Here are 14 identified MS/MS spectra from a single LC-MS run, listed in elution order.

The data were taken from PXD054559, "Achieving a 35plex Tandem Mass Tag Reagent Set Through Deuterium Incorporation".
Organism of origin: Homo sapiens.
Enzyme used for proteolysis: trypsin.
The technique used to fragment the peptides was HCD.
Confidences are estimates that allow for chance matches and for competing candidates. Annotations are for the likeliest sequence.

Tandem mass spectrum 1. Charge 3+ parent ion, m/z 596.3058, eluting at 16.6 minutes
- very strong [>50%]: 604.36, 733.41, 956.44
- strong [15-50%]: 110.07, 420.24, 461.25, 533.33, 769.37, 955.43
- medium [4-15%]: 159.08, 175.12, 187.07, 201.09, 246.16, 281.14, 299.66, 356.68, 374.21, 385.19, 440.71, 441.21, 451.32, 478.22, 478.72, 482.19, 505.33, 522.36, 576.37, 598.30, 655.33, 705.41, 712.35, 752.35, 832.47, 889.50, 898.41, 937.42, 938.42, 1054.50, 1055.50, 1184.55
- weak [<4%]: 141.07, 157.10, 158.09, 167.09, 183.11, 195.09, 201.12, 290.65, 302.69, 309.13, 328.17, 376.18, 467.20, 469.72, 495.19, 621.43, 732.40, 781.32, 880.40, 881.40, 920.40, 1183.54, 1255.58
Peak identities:
y1	175.12
y2	246.16
y3	374.21
y4	461.25
y5	598.30
y5++	299.66
y6	655.33
y6++	328.17
y7	712.35
y7++	356.68
y8	769.37
y8++	385.19
y9	898.41
y10	955.43
y10++	478.22
y11	1054.50
y12	1183.54
b1	420.24
b2	533.33
b3	604.36
b4	733.41
b5	832.47
b6	889.50
y1-NH3	158.09
y5-H2O++	290.65
y8-NH3	752.35
y8-H2O++	376.18
y9-H2O	880.40
y9-H2O++	440.71
y10-H2O	937.42
a2	505.33
a3	576.37
a4	705.41
int(VG)	157.10
int(GE-CO)	159.08
int(GH-CO)	167.09
int(GE)	187.07
int(GH)	195.09
int(AE)	201.09
int(GGGH)	309.13
imm H	110.07
y9-H2O++ 13C	441.21
y10++ 13C	478.72
y9-H2O 13C	881.40
y10 13C	956.44
y11 13C	1055.50
Sequence: (tmtpro)-DLAEVGEGGGHSQAR
Match confidence: 0.99
Could also be: none
Mods: a TMTpro tag on the N-terminus
Protein: 182 kDa tankyrase-1-binding protein (TNKS1BP1, Q9C0C2)
Location: 1237-1251
Organism: Homo sapiens
Stretches of unproven order: none

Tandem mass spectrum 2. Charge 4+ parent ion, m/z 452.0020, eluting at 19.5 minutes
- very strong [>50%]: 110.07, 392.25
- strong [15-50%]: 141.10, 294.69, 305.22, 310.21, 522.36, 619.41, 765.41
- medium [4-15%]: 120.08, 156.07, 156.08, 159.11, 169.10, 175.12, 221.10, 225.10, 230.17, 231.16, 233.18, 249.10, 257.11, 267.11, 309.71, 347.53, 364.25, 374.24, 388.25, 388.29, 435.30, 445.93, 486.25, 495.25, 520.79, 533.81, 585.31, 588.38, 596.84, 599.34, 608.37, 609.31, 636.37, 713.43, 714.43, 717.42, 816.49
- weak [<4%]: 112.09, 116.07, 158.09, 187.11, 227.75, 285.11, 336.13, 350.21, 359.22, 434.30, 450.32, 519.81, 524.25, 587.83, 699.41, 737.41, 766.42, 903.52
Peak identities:
y2	588.38
y2++	294.69
y3	717.42
y3++	359.22
y4	816.49
y5	903.52
y6++	520.79
y6+++	347.53
y7++	585.31
b1	392.25
b3	636.37
b4	765.41
b6++	495.25
b8++	609.31
y3-H2O	699.41
y3-H2O++	350.21
b6-H2O++	486.25
a1	364.25
a3	608.37
a4	737.41
int(SV-CO)	159.11
int(SV-H2O)	169.10
int(SV)	187.11
int(HS)	225.10
int(EH-H2O)	249.10
int(EH)	267.11
imm H	110.07
imm F	120.08
intact tag	305.22
Sequence: (tmtpro)-SPFEHSVEHK(tmtpro)
Match confidence: 0.99
Could also be: none
Mods: a TMTpro tag on the N-terminus and a TMTpro tag on K10
Protein: Chromodomain-helicase-DNA-binding protein 1 (CHD1, O14646)
Location: 1689-1698
Organism: Homo sapiens
Stretches of unproven order: P2-F3, H9-K10

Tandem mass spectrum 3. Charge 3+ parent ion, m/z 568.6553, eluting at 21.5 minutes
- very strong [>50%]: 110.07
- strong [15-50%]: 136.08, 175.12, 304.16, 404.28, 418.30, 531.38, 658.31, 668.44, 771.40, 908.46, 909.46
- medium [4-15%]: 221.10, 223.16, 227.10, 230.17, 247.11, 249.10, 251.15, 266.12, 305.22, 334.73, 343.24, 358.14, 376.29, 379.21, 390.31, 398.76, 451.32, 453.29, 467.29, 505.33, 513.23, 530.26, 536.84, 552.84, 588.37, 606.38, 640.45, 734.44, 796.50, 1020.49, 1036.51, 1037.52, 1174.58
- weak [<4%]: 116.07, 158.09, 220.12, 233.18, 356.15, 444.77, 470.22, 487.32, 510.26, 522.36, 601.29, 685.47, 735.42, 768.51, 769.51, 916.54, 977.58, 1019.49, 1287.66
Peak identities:
y1	175.12
y2	304.16
y4	530.26
y5	601.29
y6	658.31
y7	771.40
y8	908.46
y9	1036.51
b1	418.30
b2	531.38
b3	668.44
b3++	334.73
b4	796.50
b4++	398.76
b5++	467.29
y1-NH3	158.09
y4-NH3	513.23
y9-NH3	1019.49
b5-NH3	916.54
a1	390.31
a3	640.45
int(LH-CO)	223.16
int(PE)	227.10
int(LH)	251.15
int(HQ)	266.12
int(PEE)	356.15
int(LHQ)	379.21
imm H	110.07
intact tag	305.22
y8 13C	909.46
Sequence: (tmtpro)-ILHQHLGAPEER
Match confidence: 0.99
Could also be: none
Mods: a TMTpro tag on the N-terminus
Protein: Myoferlin (MYOF, Q9NZM1)
Location: 1715-1726
Organism: Homo sapiens
Stretches of unproven order: P9-E10

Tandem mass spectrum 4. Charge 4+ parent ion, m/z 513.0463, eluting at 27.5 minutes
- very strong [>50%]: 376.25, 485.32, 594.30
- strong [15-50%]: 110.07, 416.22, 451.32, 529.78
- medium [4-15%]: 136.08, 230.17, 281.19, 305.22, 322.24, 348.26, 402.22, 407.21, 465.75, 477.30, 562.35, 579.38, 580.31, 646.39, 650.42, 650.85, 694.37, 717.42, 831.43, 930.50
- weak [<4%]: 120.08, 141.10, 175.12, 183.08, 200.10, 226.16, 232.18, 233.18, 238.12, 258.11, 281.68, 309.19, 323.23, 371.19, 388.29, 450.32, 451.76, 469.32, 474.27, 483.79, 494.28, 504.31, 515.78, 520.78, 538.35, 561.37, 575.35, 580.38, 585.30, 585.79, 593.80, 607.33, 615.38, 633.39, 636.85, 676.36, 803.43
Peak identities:
y1	451.32
y1++	226.16
y2	579.38
y3	650.42
b3	607.33
b4	694.37
b5	831.43
b5++	416.22
b6	930.50
b6++	465.75
b7++	529.78
b8++	594.30
b9++	650.85
y2-H2O	561.37
y2-NH3	562.35
y2-NH3++	281.68
y3-NH3	633.39
b4-H2O	676.36
b5-H2O++	407.21
b7-H2O++	520.78
b8-H2O++	585.30
b8-NH3++	585.79
a5	803.43
int(AQ)	200.10
int(QE)	258.11
int(QEL)	371.19
imm H	110.07
intact tag	305.22
Sequence: (tmtpro)-NTSSHVQELVAQK(tmtpro)
Match confidence: 0.99
Could also be: none
Mods: a TMTpro tag on the N-terminus and a TMTpro tag on K13
Protein: E3 ubiquitin-protein ligase RFWD3 (RFWD3, Q6PCD5)
Location: 571-583
Organism: Homo sapiens
Stretches of unproven order: N1-S3

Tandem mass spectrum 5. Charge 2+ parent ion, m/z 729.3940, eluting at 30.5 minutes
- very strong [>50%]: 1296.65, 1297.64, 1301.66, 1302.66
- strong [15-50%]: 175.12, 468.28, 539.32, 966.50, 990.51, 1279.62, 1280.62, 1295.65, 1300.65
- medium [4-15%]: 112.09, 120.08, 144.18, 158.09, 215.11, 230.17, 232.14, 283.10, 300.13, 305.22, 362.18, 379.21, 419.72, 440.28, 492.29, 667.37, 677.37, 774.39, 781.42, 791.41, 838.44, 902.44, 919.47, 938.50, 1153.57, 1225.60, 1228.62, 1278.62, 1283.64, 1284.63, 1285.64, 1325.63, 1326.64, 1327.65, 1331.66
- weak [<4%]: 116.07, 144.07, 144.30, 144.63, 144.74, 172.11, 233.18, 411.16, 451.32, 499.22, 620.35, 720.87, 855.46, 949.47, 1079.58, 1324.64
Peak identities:
y1	175.12
y2	232.14
y3	379.21
y4	492.29
y5	620.35
y6	677.37
y7	791.41
y8	919.47
y9	990.51
b1	468.28
b2	539.32
b3	667.37
b4	781.42
b5	838.44
b6	966.50
b7	1079.58
y1-NH3	158.09
y2-NH3	215.11
y3-NH3	362.18
y7-NH3	774.39
y8-NH3	902.44
b6-NH3	949.47
a1	440.28
a6	938.50
p-NH3++	720.87
int(QNG)	300.13
imm R-NH3	112.09
imm F	120.08
intact tag	305.22
Sequence: (tmtpro)-YAQNGQLFGR
Match confidence: 0.99
Could also be: none
Mods: a TMTpro tag on the N-terminus
Protein: Probable helicase with zinc finger domain (HELZ, P42694)
Location: 501-510
Organism: Homo sapiens
Stretches of unproven order: none

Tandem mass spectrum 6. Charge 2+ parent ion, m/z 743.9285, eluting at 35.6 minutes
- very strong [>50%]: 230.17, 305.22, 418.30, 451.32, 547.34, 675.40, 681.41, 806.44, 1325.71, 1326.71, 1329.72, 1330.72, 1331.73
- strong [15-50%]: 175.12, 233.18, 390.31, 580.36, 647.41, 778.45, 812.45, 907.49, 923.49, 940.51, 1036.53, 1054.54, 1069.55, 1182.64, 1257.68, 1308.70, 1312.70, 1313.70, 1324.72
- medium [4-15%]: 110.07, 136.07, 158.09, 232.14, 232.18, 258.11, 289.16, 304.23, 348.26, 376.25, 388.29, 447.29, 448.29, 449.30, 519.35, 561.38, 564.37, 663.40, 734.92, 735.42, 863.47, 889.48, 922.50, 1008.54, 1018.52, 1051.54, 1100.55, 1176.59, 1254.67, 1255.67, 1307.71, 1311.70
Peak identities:
y1	451.32
y2	580.36
y3	681.41
y4	812.45
y5	940.51
y6	1069.55
b1	418.30
b2	547.34
b3	675.40
b4	806.44
b5	907.49
b6	1036.53
y3-H2O	663.40
y5-H2O	922.50
y5-NH3	923.49
y6-H2O	1051.54
b5-H2O	889.48
b6-H2O	1018.52
a1	390.31
a2	519.35
a3	647.41
a4	778.45
a6	1008.54
p-H2O++	734.92
p-NH3++	735.42
int(EQ)	258.11
intact tag	305.22
Sequence: (tmtpro)-LEQMTEK(tmtpro)
Match confidence: 0.99
Could also be: none
Mods: a TMTpro tag on the N-terminus and a TMTpro tag on K7
Protein: RNA polymerase-associated protein RTF1 homolog (RTF1, Q92541)
Location: 196-202
Organism: Homo sapiens
Stretches of unproven order: none

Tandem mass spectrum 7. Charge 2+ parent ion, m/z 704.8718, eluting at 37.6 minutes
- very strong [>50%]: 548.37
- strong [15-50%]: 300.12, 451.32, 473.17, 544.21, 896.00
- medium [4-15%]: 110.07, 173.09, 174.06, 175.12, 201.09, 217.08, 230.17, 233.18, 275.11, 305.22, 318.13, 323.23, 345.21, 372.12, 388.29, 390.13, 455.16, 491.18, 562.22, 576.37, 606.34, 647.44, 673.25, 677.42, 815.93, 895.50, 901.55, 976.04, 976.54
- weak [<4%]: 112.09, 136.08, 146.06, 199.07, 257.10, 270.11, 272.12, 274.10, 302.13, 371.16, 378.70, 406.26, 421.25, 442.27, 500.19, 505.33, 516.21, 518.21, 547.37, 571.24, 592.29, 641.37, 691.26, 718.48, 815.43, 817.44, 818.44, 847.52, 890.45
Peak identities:
y1	451.32
y2	548.37
y3	647.44
y4	718.48
y5	847.52
b1	174.06
b2	275.11
b3	390.13
b4	491.18
b5	562.22
b6	691.26
b2-H2O	257.10
b3-H2O	372.12
b4-H2O	473.17
b5-H2O	544.21
b6-H2O	673.25
a1	146.06
int(TA)	173.09
int(TD-H2O)	199.07
int(AE)	201.09
int(TD)	217.08
int(AEA)	272.12
int(TDT-H2O)	300.12
int(TAE)	302.13
int(TDT)	318.13
intact tag	305.22
Sequence: (ac)-MTDTAEAVPK(tmtpro)
Match confidence: 0.99
Could also be: none
Mods: acetylation on the N-terminus and a TMTpro tag on K10
Protein: RNA guanine-N7 methyltransferase activating subunit (RAMAC, Q9BTL3)
Location: 1-10
Organism: Homo sapiens
Stretches of unproven order: none

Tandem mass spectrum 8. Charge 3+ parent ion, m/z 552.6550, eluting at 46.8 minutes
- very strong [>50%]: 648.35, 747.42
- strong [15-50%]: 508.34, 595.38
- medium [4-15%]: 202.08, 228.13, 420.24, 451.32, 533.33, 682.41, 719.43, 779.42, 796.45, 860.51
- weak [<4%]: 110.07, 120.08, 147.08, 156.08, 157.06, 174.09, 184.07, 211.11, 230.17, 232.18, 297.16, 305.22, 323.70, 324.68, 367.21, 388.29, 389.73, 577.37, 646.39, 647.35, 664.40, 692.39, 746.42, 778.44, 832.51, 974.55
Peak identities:
y1	451.32
y2	508.34
y3	595.38
y4	682.41
y5	796.45
b1	420.24
b2	533.33
b3	648.35
b4	747.42
b5	860.51
b6	974.55
y3-H2O	577.37
y4-H2O	664.40
y5-H2O	778.44
y5-NH3	779.42
y5-H2O++	389.73
a4	719.43
a5	832.51
int(NS-CO)	174.09
int(NS-H2O)	184.07
int(NS)	202.08
int(LN)	228.13
intact tag	305.22
Sequence: (tmtpro)-DIDVLNSSGK(tmtpro)
Match confidence: 0.99
Could also be: none
Mods: a TMTpro tag on the N-terminus and a TMTpro tag on K10
Protein: SWI/SNF-related matrix-associated actin-dependent regulator of chromatin subfamily A member 1 (SMARCA1, P28370)
Location: 434-443
Organism: Homo sapiens
Stretches of unproven order: none

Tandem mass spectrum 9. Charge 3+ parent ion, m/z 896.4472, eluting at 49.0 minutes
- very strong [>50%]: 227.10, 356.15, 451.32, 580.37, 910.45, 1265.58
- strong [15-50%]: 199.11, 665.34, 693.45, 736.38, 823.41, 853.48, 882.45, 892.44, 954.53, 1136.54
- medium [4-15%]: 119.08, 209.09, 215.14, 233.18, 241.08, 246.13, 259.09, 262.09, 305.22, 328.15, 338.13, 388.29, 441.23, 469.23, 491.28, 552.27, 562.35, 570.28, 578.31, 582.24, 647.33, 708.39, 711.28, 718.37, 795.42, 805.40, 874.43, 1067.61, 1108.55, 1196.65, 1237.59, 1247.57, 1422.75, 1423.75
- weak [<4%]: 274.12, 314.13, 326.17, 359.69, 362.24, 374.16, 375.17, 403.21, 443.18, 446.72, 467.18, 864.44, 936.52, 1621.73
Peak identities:
y1	451.32
y2	580.37
y3	693.45
y4	853.48
y5	954.53
y6	1067.61
y7	1196.65
y9	1422.75
b1	362.24
b2	491.28
b3	578.31
b4	665.34
b5	736.38
b6	823.41
b7	910.45
b9	1136.54
b10	1265.58
y2-H2O	562.35
y5-H2O	936.52
b4-H2O	647.33
b5-H2O	718.37
b6-H2O	805.40
b7-H2O	892.44
b10-H2O	1247.57
a5	708.39
a6	795.42
a7	882.45
a9	1108.55
a10	1237.59
int(PE-CO)	199.11
int(PE-H2O)	209.09
int(IT)	215.14
int(PE)	227.10
int(EE-H2O)	241.08
int(C(cam)L-CO)	246.13
int(EE)	259.09
int(TC(cam))	262.09
int(C(cam)L)	274.12
int(SPE)	314.13
int(PEE-H2O)	338.13
int(PEE)	356.15
int(ITC(cam))	375.17
int(SPEE)	443.18
int(PEEI)	469.23
int(PEEIT)	570.28
int(PEEPE)	582.24
int(PEEPEE)	711.28
intact tag	305.22
y9 13C	1423.75
Sequence: (tmtpro)-GESSASSPEEPEEITC(cam)LEK(tmtpro)
Match confidence: 0.99
Could also be: none
Mods: a TMTpro tag on the N-terminus, carbamidomethylation on C16 and a TMTpro tag on K19
Protein: A-kinase anchor protein 12 (AKAP12, Q02952)
Location: 563-581
Organism: Homo sapiens
Stretches of unproven order: P8-E9, P11-E12

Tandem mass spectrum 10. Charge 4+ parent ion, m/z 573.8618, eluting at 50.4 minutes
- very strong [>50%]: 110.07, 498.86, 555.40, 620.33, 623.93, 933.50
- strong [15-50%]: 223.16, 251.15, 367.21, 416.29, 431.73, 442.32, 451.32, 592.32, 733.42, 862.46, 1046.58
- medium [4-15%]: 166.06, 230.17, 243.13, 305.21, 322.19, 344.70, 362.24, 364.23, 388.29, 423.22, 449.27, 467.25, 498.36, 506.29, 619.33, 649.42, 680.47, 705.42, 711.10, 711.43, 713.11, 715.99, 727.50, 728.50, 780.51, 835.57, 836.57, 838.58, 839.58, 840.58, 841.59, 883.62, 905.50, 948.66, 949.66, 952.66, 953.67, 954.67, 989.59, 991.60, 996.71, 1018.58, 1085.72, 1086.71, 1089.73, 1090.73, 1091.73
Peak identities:
y1	451.32
y2	883.62
y2++	442.32
y3	996.71
y3++	498.86
y4++	555.40
y5++	623.93
y5+++	416.29
y6++	680.47
y7++	715.99
y8++	780.51
b1	362.24
b2	449.27
b3	506.29
b4	620.33
b5	733.42
b6	862.46
b7	933.50
b8	1046.58
b9++	592.32
a5	705.42
a7	905.50
a8	1018.58
int(IH-CO)	223.16
int(LE)	243.13
int(IH)	251.15
int(AIH)	322.19
int(IHI)	364.23
imm H	110.07
intact tag	305.21
Sequence: (tmtpro)-GSGNLEAIHIIK(tmtpro)K(tmtpro)
Match confidence: 0.99
Could also be: none
Mods: a TMTpro tag on the N-terminus, a TMTpro tag on K12 and a TMTpro tag on K13
Protein: T-complex protein 1 subunit beta (CCT2, P78371)
Location: 192-204
Organism: Homo sapiens
Stretches of unproven order: none

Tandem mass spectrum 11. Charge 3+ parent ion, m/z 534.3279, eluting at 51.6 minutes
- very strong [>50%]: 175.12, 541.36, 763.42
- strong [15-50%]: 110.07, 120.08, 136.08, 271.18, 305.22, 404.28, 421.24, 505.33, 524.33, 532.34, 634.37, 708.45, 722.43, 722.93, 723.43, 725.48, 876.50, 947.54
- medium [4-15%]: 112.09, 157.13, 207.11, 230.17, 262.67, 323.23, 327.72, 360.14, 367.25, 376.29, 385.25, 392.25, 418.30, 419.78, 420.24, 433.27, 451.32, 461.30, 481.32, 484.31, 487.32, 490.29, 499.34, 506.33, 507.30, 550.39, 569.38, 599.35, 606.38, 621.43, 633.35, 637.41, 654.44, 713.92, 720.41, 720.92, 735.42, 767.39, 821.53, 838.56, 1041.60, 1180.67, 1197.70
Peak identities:
y1	175.12
y4	541.36
y4++	271.18
y5	654.44
y5++	327.72
y6	725.48
y7	838.56
y7++	419.78
y8++	484.31
y10	1197.70
y10++	599.35
b1	404.28
b2	505.33
b3	634.37
b4	763.42
b5	876.50
b6	947.54
y4-NH3	524.33
y4-NH3++	262.67
y5-NH3	637.41
y6-NH3	708.45
y7-NH3	821.53
y10-NH3	1180.67
b2-H2O	487.32
a1	376.29
a3	606.38
a4	735.42
int(TEE)	360.14
int(PLR)	367.25
imm R-NH3	112.09
intact tag	305.22
Sequence: (tmtpro)-VTEEIAIPLRR
Match confidence: 0.99
Could also be: none
Mods: a TMTpro tag on the N-terminus
Protein: ATPase family AAA domain-containing protein 5 (ATAD5, Q96QE3)
Location: 720-730
Organism: Homo sapiens
Stretches of unproven order: P8-R10

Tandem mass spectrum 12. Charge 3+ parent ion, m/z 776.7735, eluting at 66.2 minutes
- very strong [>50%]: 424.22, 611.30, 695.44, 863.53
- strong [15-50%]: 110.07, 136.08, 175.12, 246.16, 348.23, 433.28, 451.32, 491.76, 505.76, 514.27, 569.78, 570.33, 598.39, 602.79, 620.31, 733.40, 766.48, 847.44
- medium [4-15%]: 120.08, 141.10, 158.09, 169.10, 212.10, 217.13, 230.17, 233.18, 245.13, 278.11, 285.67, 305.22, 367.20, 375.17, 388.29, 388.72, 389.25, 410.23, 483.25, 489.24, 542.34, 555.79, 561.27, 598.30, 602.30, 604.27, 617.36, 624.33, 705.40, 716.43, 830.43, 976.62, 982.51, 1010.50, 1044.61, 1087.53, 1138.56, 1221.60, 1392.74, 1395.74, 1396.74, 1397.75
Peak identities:
y1	451.32
y2	598.39
y3	695.44
y3++	348.23
y4	766.48
y5	863.53
y6	976.62
b1	433.28
b2	570.33
b2++	285.67
b3	733.40
b3++	367.20
b4	847.44
b4++	424.22
b5	1010.50
b5++	505.76
b6	1138.56
b6++	569.78
b7++	620.31
b6-NH3++	561.27
b7-H2O	1221.60
b7-H2O++	611.30
a2	542.34
a3	705.40
a5	982.51
int(PA-CO)	141.10
int(PA)	169.10
int(PF-CO)	217.13
int(PF)	245.13
int(YN)	278.11
imm H	110.07
imm F	120.08
imm Y	136.08
intact tag	305.22
Sequence: (tmtpro)-QHYNYQTILPAPFK(tmtpro)
Match confidence: 0.99
Could also be: none
Mods: a TMTpro tag on the N-terminus and a TMTpro tag on K14
Protein: Myocardin-related transcription factor B (MRTFB, Q9ULH7)
Location: 336-349
Organism: Homo sapiens
Stretches of unproven order: none

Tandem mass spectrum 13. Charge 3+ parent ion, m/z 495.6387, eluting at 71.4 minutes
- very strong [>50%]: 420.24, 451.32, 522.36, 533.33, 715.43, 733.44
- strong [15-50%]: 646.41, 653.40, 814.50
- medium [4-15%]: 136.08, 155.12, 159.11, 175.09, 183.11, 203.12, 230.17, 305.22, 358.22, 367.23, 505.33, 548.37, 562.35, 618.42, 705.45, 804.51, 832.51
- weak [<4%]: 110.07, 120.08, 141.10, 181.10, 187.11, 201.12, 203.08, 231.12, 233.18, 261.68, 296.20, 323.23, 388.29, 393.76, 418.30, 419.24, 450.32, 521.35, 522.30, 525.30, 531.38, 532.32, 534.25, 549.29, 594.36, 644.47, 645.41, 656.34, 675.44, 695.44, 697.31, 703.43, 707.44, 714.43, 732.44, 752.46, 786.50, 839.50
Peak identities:
y1	451.32
y2	522.36
y2++	261.68
y3	653.40
y4	752.46
y5	839.50
b1	420.24
b2	533.33
b3	646.41
b4	733.44
b5	832.51
b4-H2O	715.43
b5-H2O	814.50
a2	505.33
a3	618.42
a4	705.45
a5	804.51
int(SV-CO)	159.11
int(MA-CO)	175.09
int(LS-H2O)	183.11
int(SV)	187.11
int(LS)	201.12
int(MA)	203.08
int(VM-CO)	203.12
int(VM)	231.12
intact tag	305.22
Sequence: (tmtpro)-DILSVMAK(tmtpro)
Match confidence: 0.99
Could also be: none
Mods: a TMTpro tag on the N-terminus and a TMTpro tag on K8
Protein: Phosphorylase b kinase regulatory subunit alpha, liver isoform (PHKA2, P46019)
Location: 698-705
Organism: Homo sapiens
Stretches of unproven order: none

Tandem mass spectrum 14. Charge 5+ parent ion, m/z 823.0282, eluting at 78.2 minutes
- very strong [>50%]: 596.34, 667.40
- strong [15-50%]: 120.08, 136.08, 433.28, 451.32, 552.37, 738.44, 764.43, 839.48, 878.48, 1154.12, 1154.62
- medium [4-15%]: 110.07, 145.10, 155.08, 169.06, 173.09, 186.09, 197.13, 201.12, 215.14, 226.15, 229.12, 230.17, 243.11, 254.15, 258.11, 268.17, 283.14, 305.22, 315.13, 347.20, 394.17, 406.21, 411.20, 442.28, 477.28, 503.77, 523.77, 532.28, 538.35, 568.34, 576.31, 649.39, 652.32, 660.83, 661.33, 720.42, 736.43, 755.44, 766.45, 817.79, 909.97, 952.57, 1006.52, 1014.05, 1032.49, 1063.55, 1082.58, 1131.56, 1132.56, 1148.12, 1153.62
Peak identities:
y1	451.32
y2	552.37
y3	667.40
y4	738.44
y5	839.48
y6	952.57
b1	433.28
b2	596.34
b4	764.43
b5	878.48
b6	1006.52
b7	1063.55
y3-H2O	649.39
y4-H2O	720.42
y13-H2O++	755.44
a2	568.34
a4	736.43
int(TA-CO)	145.10
int(PG)	155.08
int(TA)	173.09
int(AN)	186.09
int(LT-H2O)	197.13
int(EV-CO)	201.12
int(LT)	215.14
int(EV)	229.12
int(NQ)	243.11
int(PGV)	254.15
int(QE)	258.11
int(PAN)	283.14
int(GQE)	315.13
int(PPGPG)	406.21
int(PANQ)	411.20
imm H	110.07
imm F	120.08
imm Y	136.08
intact tag	305.22
Sequence: (tmtpro)-QYPANQGQEVEYFVAGTHPYPPGPGVALTADTK(tmtpro)
Match confidence: 0.90
Could also be: none
Mods: a TMTpro tag on the N-terminus and a TMTpro tag on K33
Protein: Pleiotropic regulator 1 (PLRG1, O43660)
Location: 81-113
Organism: Homo sapiens
Stretches of unproven order: P3-A4, Q8-A27